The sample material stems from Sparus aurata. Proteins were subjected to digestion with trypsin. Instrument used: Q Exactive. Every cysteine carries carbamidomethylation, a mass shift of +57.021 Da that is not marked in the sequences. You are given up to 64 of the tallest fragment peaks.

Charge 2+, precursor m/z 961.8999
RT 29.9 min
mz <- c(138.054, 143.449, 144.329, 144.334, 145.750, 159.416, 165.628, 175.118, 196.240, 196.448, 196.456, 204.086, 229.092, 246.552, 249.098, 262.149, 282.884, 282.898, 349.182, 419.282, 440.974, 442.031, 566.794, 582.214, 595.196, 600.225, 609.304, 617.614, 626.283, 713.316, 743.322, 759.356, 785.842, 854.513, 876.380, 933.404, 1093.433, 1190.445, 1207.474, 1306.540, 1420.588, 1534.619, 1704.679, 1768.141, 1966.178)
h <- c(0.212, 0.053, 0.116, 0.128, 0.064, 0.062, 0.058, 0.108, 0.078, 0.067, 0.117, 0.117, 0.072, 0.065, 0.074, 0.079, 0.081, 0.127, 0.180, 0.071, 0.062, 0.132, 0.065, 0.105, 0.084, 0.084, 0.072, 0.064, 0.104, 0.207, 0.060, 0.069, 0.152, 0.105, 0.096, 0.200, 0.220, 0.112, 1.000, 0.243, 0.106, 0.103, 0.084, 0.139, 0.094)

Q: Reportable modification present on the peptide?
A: No modifications to list.

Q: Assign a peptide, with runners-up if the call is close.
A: ATSENNVNCGYSNYSSR
Confidence: 0.99

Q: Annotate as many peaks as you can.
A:
y1	175.118
int(NN)	229.092
y2	262.149
y3	349.182
b6-NH3	600.225
y5	626.283
y6	713.316
y7	876.380
y8	933.404
y9	1093.433
y10-NH3	1190.445
y10	1207.474
y11	1306.540
y12	1420.588
y13	1534.619

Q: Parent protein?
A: Tripartite motif-containing protein 16-like (LOC115589545, A0A671UQ04), residues 413 to 429.